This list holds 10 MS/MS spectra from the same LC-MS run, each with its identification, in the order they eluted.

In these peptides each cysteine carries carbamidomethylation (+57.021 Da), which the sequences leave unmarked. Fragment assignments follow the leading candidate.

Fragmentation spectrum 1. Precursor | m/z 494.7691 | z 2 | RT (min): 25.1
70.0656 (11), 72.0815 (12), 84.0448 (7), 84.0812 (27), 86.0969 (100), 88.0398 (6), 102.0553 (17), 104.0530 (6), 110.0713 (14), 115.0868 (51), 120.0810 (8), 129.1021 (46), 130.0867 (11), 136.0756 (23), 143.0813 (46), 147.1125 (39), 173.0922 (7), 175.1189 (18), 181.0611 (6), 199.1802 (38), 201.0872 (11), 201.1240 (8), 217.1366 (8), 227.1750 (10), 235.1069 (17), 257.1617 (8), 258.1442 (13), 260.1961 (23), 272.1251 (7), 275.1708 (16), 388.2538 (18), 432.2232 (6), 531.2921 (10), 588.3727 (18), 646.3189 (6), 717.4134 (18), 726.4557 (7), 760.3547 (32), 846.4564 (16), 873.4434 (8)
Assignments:
147.1125,y1 +K
275.1708,y2 +Q
388.2538,y3 +I
588.3727,y5 +SI
717.4134,y6 +E
846.4564,y7 +E
143.0813,b2 +AA
272.1251,b3 +E
129.1021,y1-H2O
130.0867,y1-NH3
257.1617,y2-H2O
258.1442,y2-NH3
115.0868,a2
173.0922,int AE-CO
201.0872,int AE
201.1240,int SI
84.0448,imm E-H2O
84.0812,imm K-NH3
86.0969,imm L/I
102.0553,imm E
Candidate sequences:
* AAEESIIQK - very strong
Calculated mass: 987.5237 Da
Mass error: -0.0 ppm
Further peaks fit a co-eluting peptide: ILNDVQER/2 at m/z 493.77, with y1 175.1189, b2 227.1750, y3 432.2232, y4 531.2921, y5 646.3189, y6 760.3547, y7 873.4434

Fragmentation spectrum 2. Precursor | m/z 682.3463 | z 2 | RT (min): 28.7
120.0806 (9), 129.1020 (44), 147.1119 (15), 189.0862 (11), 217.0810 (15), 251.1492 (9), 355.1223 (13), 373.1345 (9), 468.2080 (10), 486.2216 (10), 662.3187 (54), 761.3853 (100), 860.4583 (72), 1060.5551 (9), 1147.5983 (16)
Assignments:
662.3187,y6
761.3853,y7 +V
860.4583,y8 +V
1147.5983,y11 +SSL
217.0810,b2 +SE
373.1345,b4-H2O
486.2216,b5-H2O
189.0862,a2
Candidate sequences:
* SESSLVVSNANTR - strong
Calculated mass: 1362.6739 Da
Mass error: +3.0 ppm

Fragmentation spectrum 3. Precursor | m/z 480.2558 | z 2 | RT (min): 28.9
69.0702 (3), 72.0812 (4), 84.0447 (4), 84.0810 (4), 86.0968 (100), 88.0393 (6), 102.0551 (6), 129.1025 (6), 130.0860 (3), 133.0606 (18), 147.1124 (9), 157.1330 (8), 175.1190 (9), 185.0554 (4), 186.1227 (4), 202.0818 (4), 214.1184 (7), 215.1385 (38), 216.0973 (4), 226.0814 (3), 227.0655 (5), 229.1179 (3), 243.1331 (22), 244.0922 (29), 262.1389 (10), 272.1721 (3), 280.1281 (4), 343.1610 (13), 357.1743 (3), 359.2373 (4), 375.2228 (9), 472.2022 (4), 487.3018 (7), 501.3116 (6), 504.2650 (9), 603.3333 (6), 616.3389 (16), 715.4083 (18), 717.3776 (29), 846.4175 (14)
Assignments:
147.1124,y1 +K
262.1389,y2 +D
375.2228,y3 +I
504.2650,y4 +E
603.3333,y5 +V
717.3776,y6 +N
846.4175,y7 +E
243.1331,b2 +IE
357.1743,b3 +N
129.1025,y1-H2O
130.0860,y1-NH3
215.1385,a2
186.1227,int NV-CO
214.1184,int NV
216.0973,int EN-CO
226.0814,int EN-H2O
229.1179,int VE
244.0922,int EN
343.1610,int ENV
472.2022,int ENVE
72.0812,imm V
84.0447,imm E-H2O
84.0810,imm K-NH3
86.0968,imm L/I
88.0393,imm D
102.0551,imm E
Candidate sequences:
* IENVEIDK - very strong
Calculated mass: 958.4971 Da
Mass error: -0.1 ppm

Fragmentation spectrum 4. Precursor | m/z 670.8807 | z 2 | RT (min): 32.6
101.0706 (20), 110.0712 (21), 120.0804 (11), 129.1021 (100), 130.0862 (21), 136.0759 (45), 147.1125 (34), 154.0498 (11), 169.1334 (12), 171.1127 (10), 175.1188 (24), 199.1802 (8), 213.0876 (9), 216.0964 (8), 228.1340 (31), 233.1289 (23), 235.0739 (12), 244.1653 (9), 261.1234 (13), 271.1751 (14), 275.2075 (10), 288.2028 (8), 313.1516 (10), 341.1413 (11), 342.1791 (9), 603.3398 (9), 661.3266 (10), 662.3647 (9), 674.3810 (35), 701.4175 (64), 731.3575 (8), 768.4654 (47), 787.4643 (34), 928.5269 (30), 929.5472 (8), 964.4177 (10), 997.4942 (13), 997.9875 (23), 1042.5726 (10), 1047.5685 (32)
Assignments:
147.1125,y1 +K
275.2075,y2 +K
701.4175,y6
171.1127,b2 +LG
228.1340,b3 +G
129.1021,y1-H2O
130.0862,y1-NH3
662.3647,parent-NH3²⁺
342.1791,int NGGI
Candidate sequences:
* LGGANGGIPDTLKK - strong
Calculated mass: 1339.7460 Da
Mass error: +0.7 ppm

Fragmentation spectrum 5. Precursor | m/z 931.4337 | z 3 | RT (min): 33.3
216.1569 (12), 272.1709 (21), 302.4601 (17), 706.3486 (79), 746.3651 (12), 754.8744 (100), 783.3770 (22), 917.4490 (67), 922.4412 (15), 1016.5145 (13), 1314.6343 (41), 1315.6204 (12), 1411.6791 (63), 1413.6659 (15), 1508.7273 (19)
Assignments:
272.1709,y2 +PR
917.4490,y8
1016.5145,y9 +V
1314.6343,y12 +PSN
1411.6791,y13 +P
706.3486,y13²⁺
1508.7273,y14 +P
754.8744,y14²⁺
783.3770,y15²⁺ +G
746.3651,y14-NH3²⁺
Candidate sequences:
* ALGQNDQDDQAAGPPPSNVSNTQSQPR - strong
Calculated mass: 2791.2757 Da
Mass error: +1.3 ppm

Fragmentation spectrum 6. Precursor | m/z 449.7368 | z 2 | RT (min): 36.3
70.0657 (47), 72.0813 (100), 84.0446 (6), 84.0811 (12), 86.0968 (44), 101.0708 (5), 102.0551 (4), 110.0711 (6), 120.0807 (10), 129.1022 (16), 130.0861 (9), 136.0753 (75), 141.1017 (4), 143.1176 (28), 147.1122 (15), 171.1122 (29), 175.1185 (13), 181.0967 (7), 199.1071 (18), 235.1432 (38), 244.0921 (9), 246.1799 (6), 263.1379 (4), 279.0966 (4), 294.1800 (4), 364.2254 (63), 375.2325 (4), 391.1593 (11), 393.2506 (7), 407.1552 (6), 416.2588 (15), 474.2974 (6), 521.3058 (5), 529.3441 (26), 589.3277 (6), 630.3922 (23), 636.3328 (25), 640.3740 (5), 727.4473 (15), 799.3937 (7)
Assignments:
147.1122,y1 +K
246.1799,y2 +V
393.2506,y3 +F
521.3058,y4 +Q
636.3328,y5 +D
799.3937,y6 +Y
263.1379,b2 +VY
129.1022,y1-H2O
130.0861,y1-NH3
235.1432,a2
244.0921,int DQ
279.0966,int YD
391.1593,int DQF
407.1552,int YDQ
72.0813,imm V
84.0446,imm Q-NH3
84.0811,imm K-NH3
101.0708,imm Q
120.0807,imm F
136.0753,imm Y
Candidate sequences:
* VYDQFVK - very strong
Calculated mass: 897.4596 Da
Mass error: -0.6 ppm
Further peaks fit a co-eluting peptide: VAPTILQR/2 at m/z 449.28, with b2 171.1122, y1 175.1185, y3 416.2588, y4 529.3441, y5 630.3922, y6 727.4473

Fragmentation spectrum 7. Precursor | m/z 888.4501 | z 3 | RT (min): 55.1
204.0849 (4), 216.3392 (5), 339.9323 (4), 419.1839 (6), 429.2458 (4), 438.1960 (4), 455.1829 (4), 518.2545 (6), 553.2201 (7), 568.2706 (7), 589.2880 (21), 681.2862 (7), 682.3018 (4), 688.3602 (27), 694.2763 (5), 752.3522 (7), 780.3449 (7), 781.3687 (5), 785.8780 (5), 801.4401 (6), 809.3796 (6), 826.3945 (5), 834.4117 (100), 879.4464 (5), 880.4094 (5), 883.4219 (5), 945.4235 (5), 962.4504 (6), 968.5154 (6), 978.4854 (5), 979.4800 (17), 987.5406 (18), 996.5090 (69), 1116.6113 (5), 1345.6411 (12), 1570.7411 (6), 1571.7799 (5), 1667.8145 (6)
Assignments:
419.1839,y3 +EDR
518.2545,y4 +V
589.2880,y5 +A
688.3602,y6 +V
801.4401,y7 +I
987.5406,y9 +VS
1345.6411,y12 +DDQ
1570.7411,y14 +PQ
785.8780,y14²⁺
1667.8145,y15 +P
834.4117,y15²⁺
429.2458,b4
883.4219,b8
996.5090,b9 +I
752.3522,b7-NH3
978.4854,b9-H2O
979.4800,b9-NH3
968.5154,a9
438.1960,int PPQD
455.1829,int NPQD
553.2201,int PPQDD
568.2706,int PQDNI
Candidate sequences:
* SKVNPQDNIPPQDDQVSIVAVEDR - strong
Calculated mass: 2662.3198 Da
Mass error: +3.2 ppm

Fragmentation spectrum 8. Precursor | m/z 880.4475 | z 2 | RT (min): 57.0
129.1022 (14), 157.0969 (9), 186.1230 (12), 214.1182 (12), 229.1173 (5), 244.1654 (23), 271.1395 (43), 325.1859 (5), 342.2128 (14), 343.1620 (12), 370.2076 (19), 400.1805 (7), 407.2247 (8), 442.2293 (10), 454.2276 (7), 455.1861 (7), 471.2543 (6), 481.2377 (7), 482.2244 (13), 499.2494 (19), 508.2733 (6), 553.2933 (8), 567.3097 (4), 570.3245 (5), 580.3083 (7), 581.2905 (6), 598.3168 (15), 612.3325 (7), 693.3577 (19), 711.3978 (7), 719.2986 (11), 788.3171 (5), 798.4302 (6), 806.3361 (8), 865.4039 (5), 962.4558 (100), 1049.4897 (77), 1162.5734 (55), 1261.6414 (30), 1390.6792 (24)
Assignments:
244.1654,y2 +PK
407.2247,y3 +Y
508.2733,y4 +T
693.3577,y6 +GQ
865.4039,y8 +GD
962.4558,y9 +P
1049.4897,y10 +S
1162.5734,y11 +L
1261.6414,y12 +V
1390.6792,y13 +E
157.0969,b2 +GV
271.1395,b3 +N
370.2076,b4 +V
499.2494,b5 +E
598.3168,b6 +V
711.3978,b7 +L
798.4302,b8 +S
481.2377,b5-H2O
482.2244,b5-NH3
580.3083,b6-H2O
581.2905,b6-NH3
129.1022,a2
342.2128,a4
471.2543,a5
570.3245,a6
186.1230,int VN-CO
214.1182,int VN
229.1173,int VE
343.1620,int NVE
442.2293,int VNVE
455.1861,int PGDGQ
Candidate sequences:
* GVNVEVLSPGDGQTYPK - very strong
Calculated mass: 1758.8788 Da
Mass error: +0.9 ppm

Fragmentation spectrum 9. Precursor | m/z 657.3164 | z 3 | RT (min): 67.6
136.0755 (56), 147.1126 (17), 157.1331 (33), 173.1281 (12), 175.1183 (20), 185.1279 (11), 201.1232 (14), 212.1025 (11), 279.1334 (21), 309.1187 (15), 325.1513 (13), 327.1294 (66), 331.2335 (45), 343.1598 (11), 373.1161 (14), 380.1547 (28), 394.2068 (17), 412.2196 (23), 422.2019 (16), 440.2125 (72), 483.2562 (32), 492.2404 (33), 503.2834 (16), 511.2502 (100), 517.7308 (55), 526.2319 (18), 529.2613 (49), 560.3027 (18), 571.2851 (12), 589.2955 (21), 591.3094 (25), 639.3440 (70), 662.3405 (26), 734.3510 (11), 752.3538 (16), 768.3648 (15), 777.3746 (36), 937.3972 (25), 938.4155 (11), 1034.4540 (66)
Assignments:
175.1183,y1 +R
492.2404,y4 +STE
591.3094,y5 +V
662.3405,y6 +A
777.3746,y7 +D
937.3972,y8 +C
1034.4540,y9 +P
517.7308,y9²⁺
185.1279,b2 +AI
157.1331,a2
343.1598,int PGST
373.1161,int PCD
511.2502,int TVFY
589.2955,int PGSTVF
136.0755,imm Y
Candidate sequences:
* AIPGSTVFYPCDAVSTER - strong
Calculated mass: 1968.9251 Da
Mass error: +1.1 ppm

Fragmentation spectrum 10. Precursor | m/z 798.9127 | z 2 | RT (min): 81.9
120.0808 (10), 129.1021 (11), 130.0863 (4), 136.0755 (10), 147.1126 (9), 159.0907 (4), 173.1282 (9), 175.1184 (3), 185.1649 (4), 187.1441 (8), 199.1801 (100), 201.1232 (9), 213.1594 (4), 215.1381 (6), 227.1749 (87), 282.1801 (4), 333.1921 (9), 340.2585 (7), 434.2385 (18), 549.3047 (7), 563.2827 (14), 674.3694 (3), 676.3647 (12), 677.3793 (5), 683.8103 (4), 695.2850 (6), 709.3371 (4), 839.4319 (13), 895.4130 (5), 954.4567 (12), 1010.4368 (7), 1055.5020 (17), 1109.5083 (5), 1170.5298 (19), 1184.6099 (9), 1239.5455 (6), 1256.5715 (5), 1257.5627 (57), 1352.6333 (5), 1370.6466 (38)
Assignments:
147.1126,y1 +K
333.1921,y2 +W
434.2385,y3 +T
563.2827,y4 +E
676.3647,y5 +L
839.4319,y6 +Y
954.4567,y7 +D
1055.5020,y8 +T
1170.5298,y9 +D
1257.5627,y10 +S
1370.6466,y11 +L
227.1749,b2 +LL
340.2585,b3 +L
129.1021,y1-H2O
130.0863,y1-NH3
1239.5455,y10-H2O
1352.6333,y11-H2O
199.1801,a2
173.1282,int LS-CO
201.1232,int LS
136.0755,imm Y
159.0907,imm W
Candidate sequences:
* LLLSDTDYLETWK - very strong
Calculated mass: 1595.8083 Da
Mass error: +1.6 ppm
Further peaks fit a co-eluting peptide: TIQFVDWCPTGFK/2 at m/z 799.89, with b2 215.1381, y5 549.3047, y6 709.3371, y7 895.4130, y8 1010.4368, y9 1109.5083, y10 1256.5715

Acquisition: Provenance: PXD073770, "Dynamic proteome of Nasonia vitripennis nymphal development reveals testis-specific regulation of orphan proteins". The sample was prepared from Nasonia vitripennis. Proteolysis: trypsin. These spectra were measured on Q Exactive HF.